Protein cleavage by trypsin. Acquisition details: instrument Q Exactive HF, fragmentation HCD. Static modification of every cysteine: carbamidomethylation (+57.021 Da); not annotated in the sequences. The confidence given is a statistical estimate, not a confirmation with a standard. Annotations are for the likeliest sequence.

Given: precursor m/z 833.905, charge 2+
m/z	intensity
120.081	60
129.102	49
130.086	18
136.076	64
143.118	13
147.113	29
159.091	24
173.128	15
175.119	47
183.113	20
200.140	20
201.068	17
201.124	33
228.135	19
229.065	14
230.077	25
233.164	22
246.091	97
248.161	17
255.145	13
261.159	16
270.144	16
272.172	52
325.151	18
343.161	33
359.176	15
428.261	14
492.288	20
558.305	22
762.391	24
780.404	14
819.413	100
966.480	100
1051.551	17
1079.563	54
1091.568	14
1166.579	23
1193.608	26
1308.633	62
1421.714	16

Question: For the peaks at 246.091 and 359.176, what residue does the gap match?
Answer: The gap amounts to 113.085; the matching residue is leucine or isoleucine (L/I) at residue mass 113.084.

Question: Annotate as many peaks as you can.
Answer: imm F at 120.081, imm Y at 136.076, y1+ at 175.119, int NL-CO at 200.140, int NL at 228.135, b2-NH3+ at 229.065, int N[Deamidated]N at 230.077, int LF-CO at 233.164, b2+ at 246.091, y2-NH3+ at 255.145, int LF at 261.159, y2+ at 272.172, int NLN[Deamidated] at 343.161, b3+ at 359.176, y4+ at 428.261, y7+ at 762.391, y8+ at 819.413, y9+ at 966.480, y10+ at 1079.563, y11+ at 1193.608, y12+ at 1308.633, y13+ at 1421.714

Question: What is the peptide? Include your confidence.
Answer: MNLN[Deamidated]NLFGGYNGVPR (98%)

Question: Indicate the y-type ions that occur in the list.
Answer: y1, y2, y4, y7, y8, y9, y10, y11, y12 and y13.

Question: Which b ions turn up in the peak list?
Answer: b2 and b3.

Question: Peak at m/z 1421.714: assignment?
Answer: You are looking at y13+ at m/z 1421.714, which corresponds to the last 13 residues (LNNLFGGYNGVPR), charge 1+.